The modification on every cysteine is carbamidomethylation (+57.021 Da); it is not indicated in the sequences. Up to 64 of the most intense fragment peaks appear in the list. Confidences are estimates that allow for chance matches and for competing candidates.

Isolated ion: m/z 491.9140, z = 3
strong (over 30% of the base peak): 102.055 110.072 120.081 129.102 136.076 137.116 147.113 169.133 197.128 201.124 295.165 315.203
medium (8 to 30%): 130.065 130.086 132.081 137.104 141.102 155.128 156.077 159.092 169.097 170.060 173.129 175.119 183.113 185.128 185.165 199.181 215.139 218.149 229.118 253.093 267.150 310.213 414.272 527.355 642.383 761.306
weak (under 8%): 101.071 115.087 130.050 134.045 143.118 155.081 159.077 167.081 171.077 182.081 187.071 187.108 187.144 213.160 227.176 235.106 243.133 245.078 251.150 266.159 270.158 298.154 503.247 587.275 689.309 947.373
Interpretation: WKN[+0.9840]SDEADLVPAK
ID confidence: secure, 99%
Modified residues: deamidation on N3
Mass error: +3.7 ppm
Protein: Chromobox protein homolog 1 (CBX1, P83916)
Protein positions: 138-150
Measured neutral mass: 1472.720 Da
Stretches of unproven order: W1-E6
Fragment assignments: {"E immonium": 102.055, "y1-H2O": 129.102, "y1-NH3": 130.086, "y1": 147.113, "W immonium": 159.092, "y2-NH3": 201.124, "y2": 218.149, "b2-NH3": 298.154, "internal LVP": 310.213, "y3": 315.203, "y4": 414.272, "y5": 527.355, "y6": 642.383, "b6": 761.306, "b8": 947.373}

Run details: Sampled organism(s): Homo sapiens. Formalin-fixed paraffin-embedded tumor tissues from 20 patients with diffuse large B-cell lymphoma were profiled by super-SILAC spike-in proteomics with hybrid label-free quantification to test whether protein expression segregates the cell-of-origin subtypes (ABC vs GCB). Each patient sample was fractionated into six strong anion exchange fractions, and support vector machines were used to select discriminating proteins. Sample conditions: material: formalin-fixed paraffin-embedded tumor tissue; clinical group: diffuse large B-cell lymphoma; mixed: patient tumor and super-SILAC cell line standard; extract: tryptic peptides, strong anion exchange fractionation. For digestion, trypsin was used. Note that fragmentation was by HCD.